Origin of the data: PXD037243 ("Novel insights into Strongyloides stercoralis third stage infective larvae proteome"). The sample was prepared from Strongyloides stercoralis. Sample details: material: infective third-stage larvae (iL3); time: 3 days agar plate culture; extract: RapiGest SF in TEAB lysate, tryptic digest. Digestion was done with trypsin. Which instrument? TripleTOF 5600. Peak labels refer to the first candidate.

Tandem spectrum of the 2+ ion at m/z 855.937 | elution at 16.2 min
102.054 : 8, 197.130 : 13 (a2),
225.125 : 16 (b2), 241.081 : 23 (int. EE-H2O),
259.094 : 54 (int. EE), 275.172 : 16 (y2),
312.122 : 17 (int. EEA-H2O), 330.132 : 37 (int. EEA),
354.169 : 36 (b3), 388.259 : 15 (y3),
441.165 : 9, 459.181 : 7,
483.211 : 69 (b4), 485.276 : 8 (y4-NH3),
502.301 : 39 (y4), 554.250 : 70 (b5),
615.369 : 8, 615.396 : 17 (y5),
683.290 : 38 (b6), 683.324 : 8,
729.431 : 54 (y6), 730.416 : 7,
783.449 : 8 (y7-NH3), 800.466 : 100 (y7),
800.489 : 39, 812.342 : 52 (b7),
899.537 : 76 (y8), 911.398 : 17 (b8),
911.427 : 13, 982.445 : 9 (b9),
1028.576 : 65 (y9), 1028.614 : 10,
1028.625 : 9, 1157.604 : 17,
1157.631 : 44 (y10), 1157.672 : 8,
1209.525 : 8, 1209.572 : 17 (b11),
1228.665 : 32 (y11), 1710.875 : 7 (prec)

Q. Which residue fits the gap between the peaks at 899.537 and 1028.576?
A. A gap of 129.039 fits glutamate (E), residue mass 129.043.

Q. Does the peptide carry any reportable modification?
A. Yes, report cyclisation to pyroglutamate on the N-terminus.

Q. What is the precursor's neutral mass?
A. Take the m/z, subtract 1.00728, multiply what remains by 2, and you get 1709.859 Da.

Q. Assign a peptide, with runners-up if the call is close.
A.
1. [-17.0265]-QIEEAEEVANLNLQK (confidence 0.99)

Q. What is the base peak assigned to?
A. The peak at m/z 800.466 is assigned to y7, which represents the last 7 residues (ANLNLQK), charge 1+.

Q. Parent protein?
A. Myosin-3 (A0AAF5I395), residues 1903 to 1917 (shared; other genes: 1).

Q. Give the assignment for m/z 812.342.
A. You are looking at b7 at m/z 812.342, which corresponds to the first 7 residues (QIEEAEE), charge 1+.

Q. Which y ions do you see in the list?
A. y2, y3, y4, y5, y6, y7, y8, y9, y10 and y11.